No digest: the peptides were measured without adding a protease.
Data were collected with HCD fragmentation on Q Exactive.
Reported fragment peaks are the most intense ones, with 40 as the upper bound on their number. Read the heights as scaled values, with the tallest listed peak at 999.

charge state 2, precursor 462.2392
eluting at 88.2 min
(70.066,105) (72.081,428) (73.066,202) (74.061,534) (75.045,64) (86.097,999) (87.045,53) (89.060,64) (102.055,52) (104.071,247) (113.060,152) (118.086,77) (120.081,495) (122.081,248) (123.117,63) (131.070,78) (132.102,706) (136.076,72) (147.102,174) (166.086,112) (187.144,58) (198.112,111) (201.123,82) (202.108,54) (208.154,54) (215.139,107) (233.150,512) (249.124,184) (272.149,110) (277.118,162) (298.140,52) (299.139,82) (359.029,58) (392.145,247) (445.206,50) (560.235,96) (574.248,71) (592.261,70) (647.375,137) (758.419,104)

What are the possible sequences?
FEDLSVTL
Confidence in the match: 0.99
Alternative assignments: -

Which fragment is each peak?
86.097 -> Imm-L/I | 132.102 -> y1 | 74.061 -> Imm-T | 233.150 -> y2 | 120.081 -> Imm-F | 72.081 -> Imm-V | 392.145 -> b3 | 249.124 -> a2 | 277.118 -> b2 | 215.139 -> y2-H2O | 201.123 -> internal LS | 574.248 -> b5-H2O | 592.261 -> b5 | 102.055 -> Imm-E

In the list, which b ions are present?
b2, b3 and b5.

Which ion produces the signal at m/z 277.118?
m/z 277.118 is assigned as b2, that is, the first 2 residues (FE), charge 1+.